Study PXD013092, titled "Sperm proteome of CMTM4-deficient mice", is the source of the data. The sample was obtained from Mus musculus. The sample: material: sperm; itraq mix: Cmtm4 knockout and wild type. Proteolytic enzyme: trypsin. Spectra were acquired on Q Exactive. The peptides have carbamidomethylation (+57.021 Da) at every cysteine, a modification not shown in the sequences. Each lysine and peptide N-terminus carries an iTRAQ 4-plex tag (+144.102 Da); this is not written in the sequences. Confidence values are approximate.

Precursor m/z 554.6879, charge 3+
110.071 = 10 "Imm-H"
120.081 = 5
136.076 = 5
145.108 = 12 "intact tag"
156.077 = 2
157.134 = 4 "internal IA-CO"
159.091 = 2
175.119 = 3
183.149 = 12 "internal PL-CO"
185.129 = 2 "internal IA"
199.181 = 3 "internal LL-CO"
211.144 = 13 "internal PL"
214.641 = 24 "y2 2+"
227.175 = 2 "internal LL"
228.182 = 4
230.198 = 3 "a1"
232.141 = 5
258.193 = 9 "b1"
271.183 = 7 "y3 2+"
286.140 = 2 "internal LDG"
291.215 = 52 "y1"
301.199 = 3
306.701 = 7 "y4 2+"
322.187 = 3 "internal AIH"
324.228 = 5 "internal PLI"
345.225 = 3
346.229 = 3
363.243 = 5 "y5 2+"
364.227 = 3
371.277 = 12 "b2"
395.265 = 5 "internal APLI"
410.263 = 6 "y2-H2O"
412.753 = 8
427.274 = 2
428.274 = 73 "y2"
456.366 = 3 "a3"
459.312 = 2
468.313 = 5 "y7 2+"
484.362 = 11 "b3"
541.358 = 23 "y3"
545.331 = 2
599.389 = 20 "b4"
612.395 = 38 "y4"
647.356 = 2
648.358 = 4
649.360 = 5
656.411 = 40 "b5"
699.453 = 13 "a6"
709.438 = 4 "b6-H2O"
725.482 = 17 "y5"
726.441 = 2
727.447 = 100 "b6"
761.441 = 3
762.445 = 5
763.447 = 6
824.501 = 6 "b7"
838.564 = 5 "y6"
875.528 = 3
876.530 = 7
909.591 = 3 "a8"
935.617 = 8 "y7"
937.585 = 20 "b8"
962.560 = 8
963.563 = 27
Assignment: LLLDGAPLIAIHK (high, 99%)
PTMs: only the fixed ones; Calculated mass: 1661.0483 Da; Error: -3.9 ppm; Intensity explained: 82%; Bond coverage: 12 of 12; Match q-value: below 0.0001; Taxon: Mus musculus; Stretches of unproven order: none